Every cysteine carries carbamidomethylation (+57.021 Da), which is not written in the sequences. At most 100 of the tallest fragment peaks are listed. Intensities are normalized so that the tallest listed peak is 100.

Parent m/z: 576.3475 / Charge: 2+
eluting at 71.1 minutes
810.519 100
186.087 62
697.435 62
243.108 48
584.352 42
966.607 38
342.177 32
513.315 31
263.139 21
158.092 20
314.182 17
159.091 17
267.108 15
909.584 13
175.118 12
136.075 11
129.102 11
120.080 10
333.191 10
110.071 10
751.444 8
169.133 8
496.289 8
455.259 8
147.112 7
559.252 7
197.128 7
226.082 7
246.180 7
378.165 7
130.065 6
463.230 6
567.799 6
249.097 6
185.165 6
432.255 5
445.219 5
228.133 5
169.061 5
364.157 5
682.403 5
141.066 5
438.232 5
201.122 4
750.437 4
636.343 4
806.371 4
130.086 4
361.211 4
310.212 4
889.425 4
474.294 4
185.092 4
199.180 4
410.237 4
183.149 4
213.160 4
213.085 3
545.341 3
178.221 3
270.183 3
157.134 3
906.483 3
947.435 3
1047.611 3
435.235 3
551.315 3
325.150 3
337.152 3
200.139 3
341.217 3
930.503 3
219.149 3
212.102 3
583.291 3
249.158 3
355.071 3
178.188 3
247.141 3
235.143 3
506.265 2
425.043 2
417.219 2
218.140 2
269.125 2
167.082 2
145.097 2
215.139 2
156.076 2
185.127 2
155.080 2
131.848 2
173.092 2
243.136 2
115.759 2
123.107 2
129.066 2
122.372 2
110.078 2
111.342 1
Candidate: NAGVILAPLQR - almost certain, 99%
Bond coverage: 7 of 10 | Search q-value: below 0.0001 | From protein: Nicotinamide/nicotinic acid mononucleotide adenylyltransferase 1 (NMNAT1, Q9HAN9) | Organism: Homo sapiens | Observed mass: 1150.680 Da | Order not shown by the fragments: N1-A2, P8-Q10
Marked peaks: 810.519: y7; 186.087: b2; 697.435: y6; 243.108: b3; 584.352: y5; 966.607: y9; 342.177: b4; 513.315: y4; 158.092: a2; 314.182: a4; 909.584: y8; 175.118: y1; 496.289: y4-NH3; 455.259: b5; 226.082: b3-NH3; 185.165: int VI-CO; 228.133: int AGV; 169.061: b2-NH3; 438.232: b5-NH3; 410.237: int APLQ; 213.160: int VI; 270.183: int GVI; 157.134: int LA-CO; 551.315: b6-NH3; 325.150: b4-NH3; 341.217: int AGVI; 185.127: int LA; 129.066: int AG

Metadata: Origin (species): Homo sapiens. Sample conditions: material: retinal pigment epithelium, organelle-enriched fraction; clinical group: no AMD (Minnesota Grading System stage 1). Protease used: trypsin. Which instrument? Orbitrap Fusion Lumos.